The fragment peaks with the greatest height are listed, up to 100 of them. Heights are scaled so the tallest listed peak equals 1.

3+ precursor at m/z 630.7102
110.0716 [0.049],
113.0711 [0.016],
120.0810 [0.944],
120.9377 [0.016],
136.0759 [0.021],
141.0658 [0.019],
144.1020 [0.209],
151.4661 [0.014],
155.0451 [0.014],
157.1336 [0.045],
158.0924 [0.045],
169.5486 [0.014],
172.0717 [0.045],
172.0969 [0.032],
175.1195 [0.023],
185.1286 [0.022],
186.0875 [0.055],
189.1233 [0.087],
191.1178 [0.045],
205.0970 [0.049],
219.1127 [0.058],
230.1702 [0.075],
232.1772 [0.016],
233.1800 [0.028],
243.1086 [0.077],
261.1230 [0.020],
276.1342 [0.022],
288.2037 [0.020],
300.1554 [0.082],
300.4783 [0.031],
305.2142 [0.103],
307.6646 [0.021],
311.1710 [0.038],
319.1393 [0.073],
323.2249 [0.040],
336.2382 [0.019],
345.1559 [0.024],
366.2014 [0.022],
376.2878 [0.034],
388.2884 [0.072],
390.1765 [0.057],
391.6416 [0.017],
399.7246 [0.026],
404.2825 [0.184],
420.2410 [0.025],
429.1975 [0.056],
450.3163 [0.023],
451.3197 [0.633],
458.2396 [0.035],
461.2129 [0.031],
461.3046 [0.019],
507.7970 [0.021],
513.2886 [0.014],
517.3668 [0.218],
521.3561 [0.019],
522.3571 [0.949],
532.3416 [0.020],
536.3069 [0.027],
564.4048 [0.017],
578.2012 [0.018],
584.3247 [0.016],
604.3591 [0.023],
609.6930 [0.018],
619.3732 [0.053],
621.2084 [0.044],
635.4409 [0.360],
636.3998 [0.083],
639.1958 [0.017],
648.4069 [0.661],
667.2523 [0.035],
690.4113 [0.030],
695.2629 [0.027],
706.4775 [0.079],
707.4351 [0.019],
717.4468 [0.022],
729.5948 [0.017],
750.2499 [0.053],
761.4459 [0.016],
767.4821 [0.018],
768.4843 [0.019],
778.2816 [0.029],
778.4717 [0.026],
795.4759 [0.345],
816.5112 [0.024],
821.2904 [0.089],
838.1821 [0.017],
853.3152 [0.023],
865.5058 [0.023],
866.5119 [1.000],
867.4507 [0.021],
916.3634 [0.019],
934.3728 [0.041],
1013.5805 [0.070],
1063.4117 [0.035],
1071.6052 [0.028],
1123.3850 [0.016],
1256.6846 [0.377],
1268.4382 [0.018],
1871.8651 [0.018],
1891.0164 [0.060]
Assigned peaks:
451.3197 → y1+
522.3571 → y2+
635.4409 → y3+
706.4775 → y4+
404.2825 → b1+
517.3668 → b2+
648.4069 → b3+
795.4759 → b4+
866.5119 → b5+
1013.5805 → b6+
376.2878 → a1+
767.4821 → a4+
157.1336 → int. AL-CO
158.0924 → int. NA-CO
172.0717 → int. GN
185.1286 → int. AL
186.0875 → int. NA
191.1178 → int. FA-CO
205.0970 → int. FG
219.1127 → int. FA
243.1086 → int. GNA
276.1342 → int. AFG
319.1393 → int. FGN
390.1765 → int. AFGN
120.0810 → Imm-F
305.2142 → whole tag
Shortlist:
1) [+304.2071]-VLMFAFGNALAK[+304.2071] | confident, 99%
Modified residues: a TMTpro tag on the N-terminus and a TMTpro tag on K12
Chemical formula: C77[13C]14H146N16[15N]4O20S
Theoretical neutral mass: 1889.1094 Da
Mass error: -0.3 ppm
Share of listed intensity explained: 69%
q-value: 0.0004
Protein: Large ribosomal subunit protein mL37 (MRPL37, A0A9F3QS82)
Organism: Python bivittatus
Residues the ladder does not order: G7-N8

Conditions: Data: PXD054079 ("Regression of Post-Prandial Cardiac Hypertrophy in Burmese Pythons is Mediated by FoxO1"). The sample originates from Python bivittatus. Ventricle lysed in SDS buffer, reduced/alkylated, SP3 digestion with Lys-C/trypsin, TMTpro 16-plex labelling, high-pH reversed-phase fractionation into 12 fractions, nano C18 LC on Q Exactive HF-X, HCD MS2 data-dependent top-15. Digested with trypsin. MS/MS acquired on Q Exactive HF-X. Fragments with a clear isotope pattern were recalculated as singly charged ions.